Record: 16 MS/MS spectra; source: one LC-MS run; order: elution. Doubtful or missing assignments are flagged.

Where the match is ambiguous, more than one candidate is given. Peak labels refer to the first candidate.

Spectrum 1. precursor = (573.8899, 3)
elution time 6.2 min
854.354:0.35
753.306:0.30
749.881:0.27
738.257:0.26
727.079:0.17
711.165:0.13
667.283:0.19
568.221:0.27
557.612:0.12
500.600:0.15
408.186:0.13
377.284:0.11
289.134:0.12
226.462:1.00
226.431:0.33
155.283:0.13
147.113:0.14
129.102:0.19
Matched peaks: 147.11 y1; 568.22 y4; 753.31 y6; 854.35 y7; 289.13 b2; 738.26 b6; 129.10 y1-H2O
Suggested sequence: KC[Carbamidomethyl]SC[Carbamidomethyl]SDQTGQC[Carbamidomethyl]TC[Carbamidomethyl]K (99%)
Monoisotopic mass: 1718.6481 Da; Backbone bonds with an ion: 6 of 13; Organism: Homo sapiens

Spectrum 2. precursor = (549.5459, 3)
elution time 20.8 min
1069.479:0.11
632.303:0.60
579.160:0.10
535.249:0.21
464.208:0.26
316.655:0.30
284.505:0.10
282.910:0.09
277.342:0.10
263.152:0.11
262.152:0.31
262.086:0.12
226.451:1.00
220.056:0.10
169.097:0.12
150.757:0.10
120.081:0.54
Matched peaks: 262.15 y2; 464.21 y4; 535.25 y5; 632.30 y6; 316.66 y6++; 579.16 b4; 262.09 a2; 169.10 internal PA; 120.08 imm. F
Suggested sequence: C[Carbamidomethyl]EC[Carbamidomethyl]EMGFTPASDSR (90%)
Monoisotopic mass: 1645.6171 Da; Backbone bonds with an ion: 5 of 13; Organism: Homo sapiens

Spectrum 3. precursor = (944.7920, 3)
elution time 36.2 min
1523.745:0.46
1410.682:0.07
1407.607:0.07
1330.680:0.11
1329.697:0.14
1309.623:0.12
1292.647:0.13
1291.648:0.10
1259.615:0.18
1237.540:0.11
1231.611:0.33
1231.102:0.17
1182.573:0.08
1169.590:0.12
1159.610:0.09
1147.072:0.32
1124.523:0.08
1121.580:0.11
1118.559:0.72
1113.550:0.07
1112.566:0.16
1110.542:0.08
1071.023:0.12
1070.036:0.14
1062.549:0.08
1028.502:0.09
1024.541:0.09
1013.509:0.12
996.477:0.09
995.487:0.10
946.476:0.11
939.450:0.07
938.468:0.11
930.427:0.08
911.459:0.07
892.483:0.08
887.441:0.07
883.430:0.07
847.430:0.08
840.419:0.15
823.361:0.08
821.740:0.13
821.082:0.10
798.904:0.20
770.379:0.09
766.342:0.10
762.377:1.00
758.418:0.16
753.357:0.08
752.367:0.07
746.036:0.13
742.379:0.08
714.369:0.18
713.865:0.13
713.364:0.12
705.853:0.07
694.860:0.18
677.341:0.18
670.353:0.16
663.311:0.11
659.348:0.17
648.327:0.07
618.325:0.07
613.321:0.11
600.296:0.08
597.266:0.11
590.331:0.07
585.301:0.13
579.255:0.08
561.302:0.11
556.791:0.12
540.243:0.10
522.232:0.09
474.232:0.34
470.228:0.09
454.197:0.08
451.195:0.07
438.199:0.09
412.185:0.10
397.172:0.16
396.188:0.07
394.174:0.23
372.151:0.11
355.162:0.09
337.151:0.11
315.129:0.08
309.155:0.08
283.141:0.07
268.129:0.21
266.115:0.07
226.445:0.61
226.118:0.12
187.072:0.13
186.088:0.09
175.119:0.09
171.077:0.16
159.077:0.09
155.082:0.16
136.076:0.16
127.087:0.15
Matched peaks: 175.12 y1; 892.48 y7; 1410.68 y13; 705.85 y13++; 1309.62 b12; 1523.75 b14; 762.38 b14++; 1291.65 y12-H2O; 1292.65 y12-NH3; 1013.51 y18-NH3++; 1071.02 y19-NH3++; 171.08 b2-CH4SO; 597.27 b11-NH3++; 753.36 b14-H2O++
Suggested sequence: M[Oxidation]SAGQALDHPWVITMAAGSSM[Oxidation]KNLQR (50%); alternatively M[Oxidation]SAGQALDHPWVITM[Oxidation]AAGSSMKNLQR (10%); alternatively none of these (40%)

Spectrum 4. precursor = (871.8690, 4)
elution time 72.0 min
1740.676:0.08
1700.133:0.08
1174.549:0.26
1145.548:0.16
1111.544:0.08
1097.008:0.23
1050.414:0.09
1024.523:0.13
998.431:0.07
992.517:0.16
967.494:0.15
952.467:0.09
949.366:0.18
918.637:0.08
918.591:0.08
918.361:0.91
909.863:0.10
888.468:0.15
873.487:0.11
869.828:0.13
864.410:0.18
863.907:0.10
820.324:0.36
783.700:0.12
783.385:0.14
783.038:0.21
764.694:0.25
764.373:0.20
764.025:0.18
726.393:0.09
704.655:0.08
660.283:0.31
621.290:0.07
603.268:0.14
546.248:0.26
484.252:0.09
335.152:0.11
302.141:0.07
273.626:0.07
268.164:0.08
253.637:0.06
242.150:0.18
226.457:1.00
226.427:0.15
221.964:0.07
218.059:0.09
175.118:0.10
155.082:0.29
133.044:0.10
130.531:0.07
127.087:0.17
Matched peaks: 175.12 y1; 335.15 y2; 546.25 y4; 273.63 y4++; 603.27 y5; 302.14 y5++; 660.28 y6; 820.32 y7; 949.37 y8; 1050.41 y9; 869.83 y16++; 918.36 y17++; 242.15 b2; 133.04 imm. C(cam)
Suggested sequence: LQSLDLSAAAEMTC[Carbamidomethyl]GTPPGASC[Carbamidomethyl]SETEC[Carbamidomethyl]GGPNC[Carbamidomethyl]R (90%)
Monoisotopic mass: 3483.4469 Da; Backbone bonds with an ion: 11 of 32; Organism: Homo sapiens

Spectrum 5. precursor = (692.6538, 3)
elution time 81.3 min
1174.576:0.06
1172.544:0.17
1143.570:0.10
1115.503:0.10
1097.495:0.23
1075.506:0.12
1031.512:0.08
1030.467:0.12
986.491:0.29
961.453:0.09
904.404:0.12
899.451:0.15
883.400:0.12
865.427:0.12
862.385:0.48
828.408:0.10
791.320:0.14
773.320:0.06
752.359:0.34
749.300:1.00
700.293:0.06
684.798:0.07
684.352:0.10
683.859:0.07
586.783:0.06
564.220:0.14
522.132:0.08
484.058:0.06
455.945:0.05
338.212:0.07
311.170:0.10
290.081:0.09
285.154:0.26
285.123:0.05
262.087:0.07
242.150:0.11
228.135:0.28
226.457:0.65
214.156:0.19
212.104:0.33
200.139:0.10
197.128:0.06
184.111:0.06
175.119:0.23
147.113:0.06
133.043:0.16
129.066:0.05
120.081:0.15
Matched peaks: 175.12 y1; 564.22 y4; 749.30 y6; 862.39 y7; 961.45 y8; 1075.51 y9; 1172.54 y10; 586.78 y10++; 791.32 b7; 904.40 b8; 1115.50 b10; 212.10 b3-H2O; 1097.50 b10-H2O; 311.17 internal PNV; 133.04 imm. C(cam)
Suggested sequence: ATGQC[Carbamidomethyl]LC[Carbamidomethyl]LPNVIGQNC[Carbamidomethyl]DR (90%)
Monoisotopic mass: 2074.9347 Da; Backbone bonds with an ion: 8 of 17; Organism: Homo sapiens

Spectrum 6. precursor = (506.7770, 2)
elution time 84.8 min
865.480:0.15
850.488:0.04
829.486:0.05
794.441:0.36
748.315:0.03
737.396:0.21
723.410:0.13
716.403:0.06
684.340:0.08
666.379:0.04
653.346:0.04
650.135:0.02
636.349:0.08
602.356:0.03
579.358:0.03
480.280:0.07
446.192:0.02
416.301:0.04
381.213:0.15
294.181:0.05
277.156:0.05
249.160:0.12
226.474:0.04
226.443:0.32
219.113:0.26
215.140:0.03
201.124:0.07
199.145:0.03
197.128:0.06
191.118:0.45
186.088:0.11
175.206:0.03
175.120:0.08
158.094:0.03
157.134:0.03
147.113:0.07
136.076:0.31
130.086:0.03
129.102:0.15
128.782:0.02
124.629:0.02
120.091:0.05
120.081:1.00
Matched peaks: 147.11 y1; 294.18 y2; 381.21 y3; 480.28 y4; 579.36 y5; 666.38 y6; 723.41 y7; 794.44 y8; 865.48 y9; 219.11 b2; 129.10 y1-H2O; 130.09 y1-NH3; 277.16 y2-NH3; 191.12 a2; 199.15 internal VV; 120.08 imm. F
Suggested sequence: FAAGSVVSFK (99%)
Monoisotopic mass: 1011.5389 Da; Backbone bonds with an ion: 9 of 9; Organism: Homo sapiens

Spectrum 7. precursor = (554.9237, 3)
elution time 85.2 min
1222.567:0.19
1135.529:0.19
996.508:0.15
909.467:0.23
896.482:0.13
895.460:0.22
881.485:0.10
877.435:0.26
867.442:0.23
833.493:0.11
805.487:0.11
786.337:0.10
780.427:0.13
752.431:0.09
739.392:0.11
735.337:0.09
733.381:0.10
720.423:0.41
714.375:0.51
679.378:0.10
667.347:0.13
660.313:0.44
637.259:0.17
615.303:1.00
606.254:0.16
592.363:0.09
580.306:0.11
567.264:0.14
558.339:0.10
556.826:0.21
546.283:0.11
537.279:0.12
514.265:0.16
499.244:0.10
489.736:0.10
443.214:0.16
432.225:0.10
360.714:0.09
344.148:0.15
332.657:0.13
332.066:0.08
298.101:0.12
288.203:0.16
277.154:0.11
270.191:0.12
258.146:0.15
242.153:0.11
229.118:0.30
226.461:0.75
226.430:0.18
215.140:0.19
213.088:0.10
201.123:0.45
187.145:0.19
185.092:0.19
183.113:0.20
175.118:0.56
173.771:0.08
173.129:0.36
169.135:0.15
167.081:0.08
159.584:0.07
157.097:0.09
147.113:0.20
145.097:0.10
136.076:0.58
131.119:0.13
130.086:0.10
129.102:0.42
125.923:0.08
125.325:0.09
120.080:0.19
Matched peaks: 175.12 y1; 443.21 y3; 514.27 y4; 615.30 y5; 714.38 y6; 877.44 y7; 1135.53 y10; 1222.57 y11; 660.31 y12++; 229.12 b2; 344.15 b3; 786.34 b8; 201.12 a2; 606.25 internal PSGSNY; 136.08 imm. Y
Suggested sequence: LDDPSGSNYVTAMHR (99%)
Monoisotopic mass: 1661.7468 Da; Backbone bonds with an ion: 10 of 14; Organism: Homo sapiens

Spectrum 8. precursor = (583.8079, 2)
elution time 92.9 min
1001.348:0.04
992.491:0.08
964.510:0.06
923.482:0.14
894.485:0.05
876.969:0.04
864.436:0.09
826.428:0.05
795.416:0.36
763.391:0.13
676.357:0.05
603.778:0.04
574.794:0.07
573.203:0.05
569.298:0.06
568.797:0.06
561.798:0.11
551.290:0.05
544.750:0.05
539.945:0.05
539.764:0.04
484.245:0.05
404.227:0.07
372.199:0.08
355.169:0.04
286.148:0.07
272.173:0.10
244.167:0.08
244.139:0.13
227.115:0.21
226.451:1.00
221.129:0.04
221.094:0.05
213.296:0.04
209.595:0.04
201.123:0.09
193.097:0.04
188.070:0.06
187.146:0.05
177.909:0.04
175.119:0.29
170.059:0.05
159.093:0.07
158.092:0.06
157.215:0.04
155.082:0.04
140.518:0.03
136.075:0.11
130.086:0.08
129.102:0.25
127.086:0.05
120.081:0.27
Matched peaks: 175.12 y1; 404.23 y3; 551.29 y4; 795.42 y6; 923.48 y7; 244.14 b2; 372.20 b3; 763.39 b6; 864.44 b7; 992.49 b8; 158.09 y1-NH3; 286.15 y2-NH3; 227.12 b2-NH3; 355.17 b3-NH3; 574.79 precursor-H2O++; 120.08 imm. F
Suggested sequence: SRQPFFTQR (99%)
Monoisotopic mass: 1165.5992 Da; Backbone bonds with an ion: 6 of 8; Organism: Homo sapiens

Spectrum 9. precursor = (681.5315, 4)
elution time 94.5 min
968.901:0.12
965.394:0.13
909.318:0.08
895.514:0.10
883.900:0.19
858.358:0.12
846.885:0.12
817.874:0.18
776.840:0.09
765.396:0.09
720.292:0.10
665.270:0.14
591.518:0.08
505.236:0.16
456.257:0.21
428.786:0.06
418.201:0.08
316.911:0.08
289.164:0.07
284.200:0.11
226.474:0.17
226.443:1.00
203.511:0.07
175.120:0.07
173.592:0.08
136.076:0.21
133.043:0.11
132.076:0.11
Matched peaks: 175.12 y1; 289.16 y2; 418.20 y3; 505.24 y4; 665.27 y5; 720.29 b12++; 776.84 b13++; 858.36 b14++; 965.39 b16++; 968.90 y15-NH3++; 133.04 imm. C(cam); 136.08 imm. Y
Suggested sequence: SGYEFADDRHTC[Carbamidomethyl]IYVDEC[Carbamidomethyl]SENR (90%)
Monoisotopic mass: 2722.1024 Da; Backbone bonds with an ion: 9 of 21; Organism: Homo sapiens

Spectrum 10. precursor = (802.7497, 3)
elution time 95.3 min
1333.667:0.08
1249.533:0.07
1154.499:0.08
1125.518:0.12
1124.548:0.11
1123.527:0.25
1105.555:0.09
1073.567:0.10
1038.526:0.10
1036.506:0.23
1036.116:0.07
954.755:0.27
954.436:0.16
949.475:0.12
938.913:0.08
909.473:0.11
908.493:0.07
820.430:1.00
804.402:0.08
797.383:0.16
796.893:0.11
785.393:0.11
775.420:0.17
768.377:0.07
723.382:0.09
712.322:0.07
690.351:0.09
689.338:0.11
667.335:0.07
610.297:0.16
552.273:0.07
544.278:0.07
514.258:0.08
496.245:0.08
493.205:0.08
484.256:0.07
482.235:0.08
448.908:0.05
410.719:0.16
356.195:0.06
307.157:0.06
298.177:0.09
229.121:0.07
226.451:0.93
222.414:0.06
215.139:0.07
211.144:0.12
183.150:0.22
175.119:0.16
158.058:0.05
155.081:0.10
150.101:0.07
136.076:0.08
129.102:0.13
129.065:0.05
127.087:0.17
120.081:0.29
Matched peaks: 175.12 y1; 482.24 y4; 610.30 y5; 723.38 y6; 820.43 y7; 410.72 y7++; 949.48 y8; 1036.51 y9; 1123.53 y10; 1333.67 y12; 667.34 y12++; 1073.57 b10; 1038.53 y19-NH3++; 908.49 b9-H2O; 909.47 b9-NH3; 215.14 a2; 129.07 internal AG; 183.15 internal PL-CO; 211.14 internal PL; 298.18 internal PLS; 356.20 internal INQ; 120.08 imm. F; 136.08 imm. Y
Suggested sequence: LEAGINQLSFPLSSEPIQGSYR (90%)
Monoisotopic mass: 2405.2227 Da; Backbone bonds with an ion: 9 of 21; Organism: Homo sapiens

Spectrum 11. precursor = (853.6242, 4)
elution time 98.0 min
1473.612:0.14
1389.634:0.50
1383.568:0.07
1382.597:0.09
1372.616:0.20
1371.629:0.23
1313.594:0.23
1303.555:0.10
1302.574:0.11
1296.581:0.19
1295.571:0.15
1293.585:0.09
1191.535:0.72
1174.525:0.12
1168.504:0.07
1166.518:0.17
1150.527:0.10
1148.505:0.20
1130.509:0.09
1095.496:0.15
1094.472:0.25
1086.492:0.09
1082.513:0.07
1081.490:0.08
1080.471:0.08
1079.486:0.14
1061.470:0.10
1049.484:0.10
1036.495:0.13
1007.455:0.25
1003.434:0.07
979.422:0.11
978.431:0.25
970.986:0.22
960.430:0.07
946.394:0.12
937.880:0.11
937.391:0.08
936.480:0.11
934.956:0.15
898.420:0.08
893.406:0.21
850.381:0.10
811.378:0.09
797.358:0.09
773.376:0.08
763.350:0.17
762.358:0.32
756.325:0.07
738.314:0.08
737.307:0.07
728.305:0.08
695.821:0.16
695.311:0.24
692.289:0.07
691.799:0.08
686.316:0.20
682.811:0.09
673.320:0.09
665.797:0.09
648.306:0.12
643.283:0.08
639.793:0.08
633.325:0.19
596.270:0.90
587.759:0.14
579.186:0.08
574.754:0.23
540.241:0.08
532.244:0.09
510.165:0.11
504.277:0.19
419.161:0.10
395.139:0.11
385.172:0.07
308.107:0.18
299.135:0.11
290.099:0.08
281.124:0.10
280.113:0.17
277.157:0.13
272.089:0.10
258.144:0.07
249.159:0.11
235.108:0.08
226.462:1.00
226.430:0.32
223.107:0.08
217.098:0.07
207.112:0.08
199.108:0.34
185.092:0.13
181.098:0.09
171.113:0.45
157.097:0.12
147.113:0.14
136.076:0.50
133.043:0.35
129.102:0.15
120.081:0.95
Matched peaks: 147.11 y1; 504.28 y4; 633.33 y5; 762.36 y6; 893.41 y7; 1007.46 y8; 1094.47 y9; 1191.54 y10; 596.27 y10++; 1389.63 y12; 695.31 y12++; 1382.60 y24++; 648.31 b5; 763.35 b6; 850.38 b7; 978.43 b8; 1079.49 b9; 540.24 b9++; 1166.52 b10; 1313.59 b11; 1473.61 b12; 737.31 b12++; 129.10 y1-H2O; 258.14 y2-NH3; 1174.53 y10-NH3; 587.76 y10-NH3++; 1371.63 y12-H2O; 1372.62 y12-NH3; 686.32 y12-H2O++; 960.43 b8-H2O; 1061.47 b9-H2O; 1148.51 b10-H2O; 574.75 b10-H2O++; 1295.57 b11-H2O; 728.31 b12-H2O++; 946.39 b16-H2O++; 1003.43 b17-NH3++; 223.11 a2; 157.10 internal PS-CO; 171.11 internal PT-CO; 181.10 internal PT-H2O; 185.09 internal PS; 199.11 internal PT; 207.11 internal SF-CO; 217.10 internal SF-H2O; 235.11 internal SF; 272.09 internal SDS-H2O; 280.11 internal FC[Carbamidomethyl]-CO; 281.12 internal PSN-H2O; 290.10 internal SDS; 299.14 internal PSN; 308.11 internal FC[Carbamidomethyl]; 395.14 internal SFC[Carbamidomethyl]; 510.17 internal C[Carbamidomethyl]FSD; 120.08 imm. F; 133.04 imm. C(cam); 136.08 imm. Y; 1296.58 b11-H2O 13C
Suggested sequence: YSFLHDSQTSFC[Carbamidomethyl]FSDSIPTPSNMEETQQK (99%)
Monoisotopic mass: 3410.4707 Da; Backbone bonds with an ion: 17 of 28

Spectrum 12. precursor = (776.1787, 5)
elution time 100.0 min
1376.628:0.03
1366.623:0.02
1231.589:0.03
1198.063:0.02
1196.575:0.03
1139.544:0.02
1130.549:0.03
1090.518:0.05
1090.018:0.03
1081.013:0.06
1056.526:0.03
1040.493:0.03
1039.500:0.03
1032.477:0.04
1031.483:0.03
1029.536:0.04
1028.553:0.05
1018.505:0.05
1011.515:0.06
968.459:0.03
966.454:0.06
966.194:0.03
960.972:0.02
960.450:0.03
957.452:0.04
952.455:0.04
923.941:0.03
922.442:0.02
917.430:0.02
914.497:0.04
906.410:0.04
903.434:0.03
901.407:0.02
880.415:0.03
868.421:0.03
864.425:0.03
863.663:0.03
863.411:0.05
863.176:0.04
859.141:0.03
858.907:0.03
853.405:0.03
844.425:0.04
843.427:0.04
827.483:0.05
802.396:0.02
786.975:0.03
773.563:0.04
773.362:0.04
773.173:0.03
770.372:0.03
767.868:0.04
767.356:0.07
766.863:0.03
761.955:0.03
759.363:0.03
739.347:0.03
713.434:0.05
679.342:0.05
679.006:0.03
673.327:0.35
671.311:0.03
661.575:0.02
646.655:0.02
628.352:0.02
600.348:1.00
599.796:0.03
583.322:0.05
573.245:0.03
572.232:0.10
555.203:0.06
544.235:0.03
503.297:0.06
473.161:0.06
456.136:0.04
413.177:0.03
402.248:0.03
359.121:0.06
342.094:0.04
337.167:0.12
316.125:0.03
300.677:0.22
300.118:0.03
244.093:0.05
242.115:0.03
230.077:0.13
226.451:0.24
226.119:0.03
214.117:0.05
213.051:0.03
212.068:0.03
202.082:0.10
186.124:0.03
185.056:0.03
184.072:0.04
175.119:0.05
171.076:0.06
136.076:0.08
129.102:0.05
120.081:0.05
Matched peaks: 175.12 y1; 402.25 y3; 503.30 y4; 600.35 y5; 300.68 y5++; 713.43 y6; 827.48 y7; 914.50 y8; 1028.55 y9; 230.08 b2; 359.12 b3; 473.16 b4; 572.23 b5; 671.31 b6; 802.40 b20+++; 917.43 b23+++; 583.32 y5-NH3; 1011.52 y9-NH3; 212.07 b2-H2O; 213.05 b2-NH3; 342.09 b3-NH3; 456.14 b4-NH3; 555.20 b5-NH3; 1366.62 b23-H2O++; 202.08 a2; 544.24 a5; 244.09 internal NE; 316.13 internal NSN; 136.08 imm. Y
Suggested sequence: DNENVVNEYSSELEKHQLYIDETVNSNIPTNLR (90%)
Monoisotopic mass: 3875.8450 Da; Backbone bonds with an ion: 15 of 32; Organism: Homo sapiens

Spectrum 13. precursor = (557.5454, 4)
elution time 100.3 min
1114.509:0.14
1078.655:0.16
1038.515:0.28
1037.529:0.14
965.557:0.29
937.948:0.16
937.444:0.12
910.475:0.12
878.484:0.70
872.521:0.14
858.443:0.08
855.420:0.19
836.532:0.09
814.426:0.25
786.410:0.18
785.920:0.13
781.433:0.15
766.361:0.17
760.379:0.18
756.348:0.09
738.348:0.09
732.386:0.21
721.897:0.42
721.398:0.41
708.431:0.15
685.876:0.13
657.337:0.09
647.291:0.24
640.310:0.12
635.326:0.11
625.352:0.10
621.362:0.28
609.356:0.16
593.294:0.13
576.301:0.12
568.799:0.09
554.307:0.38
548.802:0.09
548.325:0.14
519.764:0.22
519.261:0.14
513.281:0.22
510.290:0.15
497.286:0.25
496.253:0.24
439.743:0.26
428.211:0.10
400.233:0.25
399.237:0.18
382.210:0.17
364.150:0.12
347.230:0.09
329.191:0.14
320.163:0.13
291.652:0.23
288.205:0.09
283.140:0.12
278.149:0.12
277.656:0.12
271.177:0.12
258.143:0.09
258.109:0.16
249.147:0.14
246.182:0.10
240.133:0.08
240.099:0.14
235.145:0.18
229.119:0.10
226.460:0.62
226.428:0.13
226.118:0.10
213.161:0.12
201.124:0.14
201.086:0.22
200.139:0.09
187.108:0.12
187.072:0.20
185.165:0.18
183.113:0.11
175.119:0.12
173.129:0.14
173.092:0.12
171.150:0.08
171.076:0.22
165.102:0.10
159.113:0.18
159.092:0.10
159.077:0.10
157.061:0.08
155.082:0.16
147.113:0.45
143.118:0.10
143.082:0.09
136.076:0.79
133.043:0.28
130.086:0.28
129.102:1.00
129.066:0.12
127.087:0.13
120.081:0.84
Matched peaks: 147.11 y1; 246.18 y2; 347.23 y3; 510.29 y4; 609.36 y5; 708.43 y6; 836.53 y7; 965.56 y8; 1078.66 y9; 621.36 y10++; 685.88 y11++; 721.40 y12++; 785.92 y13++; 814.43 y14++; 200.14 b2; 271.18 b3; 399.24 b4; 513.28 b5; 657.34 b7; 760.38 b14++; 129.10 y1-H2O; 130.09 y1-NH3; 183.11 b2-NH3; 127.09 b3-H2O++; 382.21 b4-NH3; 496.25 b5-NH3; 291.65 b6-H2O++; 640.31 b7-NH3; 320.16 b7-H2O++; 240.10 internal GEA-H2O; 258.11 internal GEA; 364.15 internal AEY; 136.08 imm. Y; 721.90 y12++ 13C
Suggested sequence: KAAQNSGEAEYIEKVVYTVK (99%)
Monoisotopic mass: 2226.1532 Da; Backbone bonds with an ion: 18 of 19; Organism: Homo sapiens

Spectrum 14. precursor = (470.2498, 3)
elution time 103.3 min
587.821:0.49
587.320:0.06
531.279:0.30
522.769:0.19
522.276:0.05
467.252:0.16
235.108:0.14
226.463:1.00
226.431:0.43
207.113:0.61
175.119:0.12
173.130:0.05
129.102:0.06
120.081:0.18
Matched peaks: 175.12 y1; 467.25 y7++; 531.28 y8++; 587.82 y9++; 235.11 b2; 522.28 y8-H2O++; 522.77 y8-NH3++; 207.11 a2; 120.08 imm. F
Suggested sequence: SFLQSLEC[Carbamidomethyl]LRR (90%)
Monoisotopic mass: 1407.7293 Da; Backbone bonds with an ion: 4 of 10; Organism: Homo sapiens

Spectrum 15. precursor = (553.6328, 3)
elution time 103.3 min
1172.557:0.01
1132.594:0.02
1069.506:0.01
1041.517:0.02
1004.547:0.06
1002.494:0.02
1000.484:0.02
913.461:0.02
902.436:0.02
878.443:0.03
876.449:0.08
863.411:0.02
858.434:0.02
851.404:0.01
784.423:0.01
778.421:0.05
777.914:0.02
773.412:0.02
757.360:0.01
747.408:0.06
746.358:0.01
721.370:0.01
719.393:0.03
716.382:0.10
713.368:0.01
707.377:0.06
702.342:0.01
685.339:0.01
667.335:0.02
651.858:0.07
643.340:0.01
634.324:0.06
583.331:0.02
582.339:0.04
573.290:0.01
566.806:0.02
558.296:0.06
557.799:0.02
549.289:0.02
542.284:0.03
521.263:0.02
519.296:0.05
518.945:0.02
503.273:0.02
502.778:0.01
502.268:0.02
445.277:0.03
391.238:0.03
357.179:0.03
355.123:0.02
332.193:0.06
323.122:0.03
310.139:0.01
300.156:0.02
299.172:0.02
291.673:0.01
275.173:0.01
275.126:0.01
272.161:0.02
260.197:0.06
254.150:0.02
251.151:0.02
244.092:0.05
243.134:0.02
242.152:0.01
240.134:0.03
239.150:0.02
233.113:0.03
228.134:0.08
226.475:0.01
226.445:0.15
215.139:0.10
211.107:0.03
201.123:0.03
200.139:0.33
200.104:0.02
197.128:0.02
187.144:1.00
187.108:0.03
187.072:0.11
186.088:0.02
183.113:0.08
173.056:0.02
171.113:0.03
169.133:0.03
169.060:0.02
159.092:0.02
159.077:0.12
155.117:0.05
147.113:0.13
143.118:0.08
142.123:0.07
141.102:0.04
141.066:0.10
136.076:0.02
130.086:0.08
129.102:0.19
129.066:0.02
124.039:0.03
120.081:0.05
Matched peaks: 147.11 y1; 260.20 y2; 391.24 y3; 519.30 y4; 634.32 y5; 747.41 y6; 876.45 y7; 1004.55 y8; 502.78 y8++; 1132.59 y9; 566.81 y9++; 651.86 y11++; 716.38 y12++; 228.13 b2; 357.18 b3; 129.10 y1-H2O; 130.09 y1-NH3; 502.27 y4-NH3; 858.43 y7-H2O; 557.80 y9-H2O++; 558.30 y9-NH3++; 643.34 y11-NH3++; 707.38 y12-H2O++; 211.11 b2-NH3; 200.14 a2; 299.17 internal GLQ; 300.16 internal LEG
Suggested sequence: NLEGLQKEIDQMIK (99%)
Monoisotopic mass: 1657.8709 Da; Backbone bonds with an ion: 11 of 13; Organism: Homo sapiens

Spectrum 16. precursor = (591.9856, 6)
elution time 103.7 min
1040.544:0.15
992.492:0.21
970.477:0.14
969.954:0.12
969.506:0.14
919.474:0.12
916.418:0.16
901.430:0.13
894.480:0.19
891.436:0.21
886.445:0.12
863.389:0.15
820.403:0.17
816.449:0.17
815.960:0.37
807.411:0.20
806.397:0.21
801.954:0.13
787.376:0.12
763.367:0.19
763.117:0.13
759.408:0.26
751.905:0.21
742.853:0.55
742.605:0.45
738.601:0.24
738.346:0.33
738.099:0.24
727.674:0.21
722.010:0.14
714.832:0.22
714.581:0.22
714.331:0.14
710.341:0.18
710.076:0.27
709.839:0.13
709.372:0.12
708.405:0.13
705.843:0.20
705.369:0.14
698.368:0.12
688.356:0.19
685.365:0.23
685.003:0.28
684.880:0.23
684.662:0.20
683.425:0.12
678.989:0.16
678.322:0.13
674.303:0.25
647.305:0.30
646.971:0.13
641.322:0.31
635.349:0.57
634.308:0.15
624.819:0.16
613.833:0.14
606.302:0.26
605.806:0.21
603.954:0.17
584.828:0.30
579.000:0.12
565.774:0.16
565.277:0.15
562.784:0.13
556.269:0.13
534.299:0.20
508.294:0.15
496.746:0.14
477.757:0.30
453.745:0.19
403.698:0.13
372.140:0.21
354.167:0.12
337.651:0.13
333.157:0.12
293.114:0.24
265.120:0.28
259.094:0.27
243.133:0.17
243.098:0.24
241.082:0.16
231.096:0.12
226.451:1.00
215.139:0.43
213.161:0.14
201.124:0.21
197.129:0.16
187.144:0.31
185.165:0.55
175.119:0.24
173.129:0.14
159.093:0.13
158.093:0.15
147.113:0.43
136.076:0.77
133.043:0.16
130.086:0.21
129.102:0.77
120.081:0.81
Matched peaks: 175.12 y1; 477.76 y8++; 534.30 y9++; 584.83 y10++; 635.35 y11++; 684.88 y12++; 293.11 b2; 1040.54 b19++; 158.09 y1-NH3; 508.29 y4-NH3; 265.12 a2; 136.08 imm. Y
Suggested sequence: YEVSVYALKDTLTSRPAQGVVTTLENVSPPRR (90%)
Monoisotopic mass: 3545.8842 Da; Backbone bonds with an ion: 8 of 31; Organism: Homo sapiens

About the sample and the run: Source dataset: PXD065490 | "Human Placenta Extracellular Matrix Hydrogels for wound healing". Species sampled: Homo sapiens. Sample details: material: decellularized placental extracellular matrix. Protease for the digest: trypsin. Instrument: Orbitrap Exploris 480.